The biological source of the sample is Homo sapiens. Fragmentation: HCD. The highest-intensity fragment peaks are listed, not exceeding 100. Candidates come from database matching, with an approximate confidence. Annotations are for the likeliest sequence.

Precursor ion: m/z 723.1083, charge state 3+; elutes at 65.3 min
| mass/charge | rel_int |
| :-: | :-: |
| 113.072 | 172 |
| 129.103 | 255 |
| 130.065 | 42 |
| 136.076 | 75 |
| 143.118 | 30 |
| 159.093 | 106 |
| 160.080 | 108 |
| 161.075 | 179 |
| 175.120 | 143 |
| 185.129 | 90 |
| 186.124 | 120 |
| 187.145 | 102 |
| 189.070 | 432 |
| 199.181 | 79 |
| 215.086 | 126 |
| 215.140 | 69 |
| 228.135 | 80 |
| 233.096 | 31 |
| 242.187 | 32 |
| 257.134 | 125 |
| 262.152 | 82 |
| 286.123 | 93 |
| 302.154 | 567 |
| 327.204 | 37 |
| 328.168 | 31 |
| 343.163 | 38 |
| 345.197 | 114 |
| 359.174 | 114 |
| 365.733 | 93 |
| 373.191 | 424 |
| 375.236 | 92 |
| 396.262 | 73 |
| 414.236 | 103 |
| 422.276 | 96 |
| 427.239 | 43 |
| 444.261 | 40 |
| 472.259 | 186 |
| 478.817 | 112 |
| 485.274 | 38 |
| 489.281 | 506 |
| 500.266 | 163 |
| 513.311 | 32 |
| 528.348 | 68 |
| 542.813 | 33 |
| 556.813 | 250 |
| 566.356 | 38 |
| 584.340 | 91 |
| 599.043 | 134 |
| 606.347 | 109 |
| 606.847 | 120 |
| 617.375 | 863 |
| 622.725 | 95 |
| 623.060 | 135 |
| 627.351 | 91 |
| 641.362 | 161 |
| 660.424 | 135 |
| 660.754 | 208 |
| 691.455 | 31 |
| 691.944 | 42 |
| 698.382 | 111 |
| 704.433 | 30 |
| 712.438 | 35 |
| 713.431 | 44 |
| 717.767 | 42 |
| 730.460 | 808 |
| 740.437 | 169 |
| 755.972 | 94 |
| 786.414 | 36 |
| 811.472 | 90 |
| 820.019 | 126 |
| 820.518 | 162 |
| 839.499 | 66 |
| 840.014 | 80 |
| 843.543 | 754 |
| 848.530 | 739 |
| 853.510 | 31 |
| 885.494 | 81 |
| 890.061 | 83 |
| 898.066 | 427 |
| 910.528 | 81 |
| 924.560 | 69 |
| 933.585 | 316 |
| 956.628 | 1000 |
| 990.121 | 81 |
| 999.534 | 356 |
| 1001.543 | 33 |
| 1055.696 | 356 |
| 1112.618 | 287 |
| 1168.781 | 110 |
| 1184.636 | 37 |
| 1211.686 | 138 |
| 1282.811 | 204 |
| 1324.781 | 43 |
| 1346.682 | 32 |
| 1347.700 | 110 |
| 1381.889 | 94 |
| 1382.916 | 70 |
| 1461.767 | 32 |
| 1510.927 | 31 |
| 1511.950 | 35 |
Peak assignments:
m/z 175.120: y1
m/z 262.152: y2
m/z 375.236: y3
m/z 489.281: y4
m/z 617.375: y5
m/z 730.460: y6
m/z 365.733: y6++
m/z 843.543: y7
m/z 422.276: y7++
m/z 956.628: y8
m/z 478.817: y8++
m/z 1055.696: y9
m/z 528.348: y9++
m/z 1168.781: y10
m/z 1381.889: y12
m/z 691.455: y12++
m/z 1510.927: y13
m/z 755.972: y13++
m/z 820.019: y14++
m/z 848.530: y15++
m/z 898.066: y16++
m/z 933.585: y17++
m/z 622.725: y17+++
m/z 990.121: y18++
m/z 660.424: y18+++
m/z 189.070: b2
m/z 302.154: b3
m/z 373.191: b4
m/z 472.259: b5
m/z 786.414: b8
m/z 885.494: b9
m/z 999.534: b10
m/z 500.266: b10++
m/z 1112.618: b11
m/z 556.813: b11++
m/z 1211.686: b12
m/z 606.347: b12++
m/z 1324.781: b13
m/z 840.014: b16++
m/z 713.431: y6-NH3
m/z 161.075: a2
m/z 345.197: a4
m/z 185.129: internal-LA
m/z 186.124: internal-GK
m/z 228.135: internal-NL
m/z 242.187: internal-LK
m/z 327.204: internal-VNL
m/z 343.163: internal-EVN
m/z 414.236: internal-VGKE
m/z 606.847: b12++ iso1
m/z 623.060: y17+++ iso1
m/z 660.754: y18+++ iso1
m/z 820.518: y14++ iso1
Interpretation: GMLAVGKEVNLVLLLKNLSR
Confidence: 99%
Runners-up: none found
Modified residues: none
Chemical formula: C97H175N27O26S
Share of listed intensity explained: 76%
Bonds covered: 18 of 19
Protein match: Protein-glutamine gamma-glutamyltransferase E (TGM3, Q08188)
Protein positions: 491-510
Species: Homo sapiens
Measured neutral mass: 2166.303 Da
Residues whose order the peaks leave open: G1-M2